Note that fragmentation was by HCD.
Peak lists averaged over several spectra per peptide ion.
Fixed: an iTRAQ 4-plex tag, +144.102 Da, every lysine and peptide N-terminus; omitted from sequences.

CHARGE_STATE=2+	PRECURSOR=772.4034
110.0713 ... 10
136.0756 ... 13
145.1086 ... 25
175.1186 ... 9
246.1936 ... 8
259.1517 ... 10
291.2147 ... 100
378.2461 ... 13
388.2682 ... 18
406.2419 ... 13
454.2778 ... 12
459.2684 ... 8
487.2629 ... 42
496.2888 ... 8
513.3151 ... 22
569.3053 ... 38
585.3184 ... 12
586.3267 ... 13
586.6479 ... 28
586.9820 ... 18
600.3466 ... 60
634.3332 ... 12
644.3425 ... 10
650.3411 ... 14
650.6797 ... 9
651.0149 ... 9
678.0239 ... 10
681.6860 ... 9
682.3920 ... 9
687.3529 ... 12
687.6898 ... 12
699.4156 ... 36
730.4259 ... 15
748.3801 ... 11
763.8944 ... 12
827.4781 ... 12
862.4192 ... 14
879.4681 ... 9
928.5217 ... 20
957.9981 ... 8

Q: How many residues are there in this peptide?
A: It contains 10 residues.

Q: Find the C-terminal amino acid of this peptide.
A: Lysine, symbol K.

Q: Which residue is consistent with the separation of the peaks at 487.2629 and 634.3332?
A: A difference of 147.0703 is observed; it matches phenylalanine (F), residue mass 147.0684.

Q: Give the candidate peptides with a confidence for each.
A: NVEFNNIYDK
How sure: secure, 99%

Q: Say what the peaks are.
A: 291.2147 (y1), 406.2419 (y2), 569.3053 (y3), 682.3920 (y4), 259.1517 (b1), 487.2629 (b3), 634.3332 (b4), 748.3801 (b5), 862.4192 (b6), 459.2684 (a3), 763.8944 (prec-NH3²⁺), 136.0756 (Y immonium), 145.1086 (whole tag)

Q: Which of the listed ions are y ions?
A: y1, y2, y3 and y4.